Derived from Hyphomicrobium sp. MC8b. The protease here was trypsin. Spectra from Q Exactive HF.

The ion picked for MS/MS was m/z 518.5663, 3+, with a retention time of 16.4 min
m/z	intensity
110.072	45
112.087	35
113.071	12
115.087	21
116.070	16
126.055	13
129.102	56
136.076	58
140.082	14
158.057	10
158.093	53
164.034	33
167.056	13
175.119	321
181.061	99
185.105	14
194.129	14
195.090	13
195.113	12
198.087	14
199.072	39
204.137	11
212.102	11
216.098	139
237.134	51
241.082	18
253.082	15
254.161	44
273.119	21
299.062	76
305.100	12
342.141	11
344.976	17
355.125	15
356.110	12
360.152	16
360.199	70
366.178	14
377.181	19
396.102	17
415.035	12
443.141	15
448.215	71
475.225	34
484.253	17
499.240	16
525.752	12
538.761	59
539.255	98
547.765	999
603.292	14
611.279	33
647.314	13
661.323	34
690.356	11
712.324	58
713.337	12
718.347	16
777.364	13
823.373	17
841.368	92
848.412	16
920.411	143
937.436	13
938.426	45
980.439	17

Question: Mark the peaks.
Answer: y1 = 175.119 | y3 = 377.181 | y4 = 448.215 | y5 = 611.279 | y6 = 712.324 | y7 = 841.368 | y8^2+ = 499.240 | y9^2+ = 547.765 | b2 = 216.098 | y1-17 = 158.093 | y2-17 = 273.119 | y3-17 = 360.152 | y8-17 = 980.439 | y9-18^2+ = 538.761 | y9-17^2+ = 539.255 | b2-18 = 198.087 | b2-17 = 199.072 | b4-17 = 443.141 | int PR = 254.161 | int PRET = 484.253 | int PRETY = 647.314 | int PRETYA = 718.347 | imm(R-17) = 112.087 | imm(Y) = 136.076

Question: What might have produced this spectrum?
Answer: SQEDPRETYASDR
Match confidence: high, 99%

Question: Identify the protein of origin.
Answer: Succinate--CoA ligase [ADP-forming] subunit beta (sucC, A0A1I7NRW1, Hyphomicrobium facile), residues 235 to 247 (shared; other genes: 1).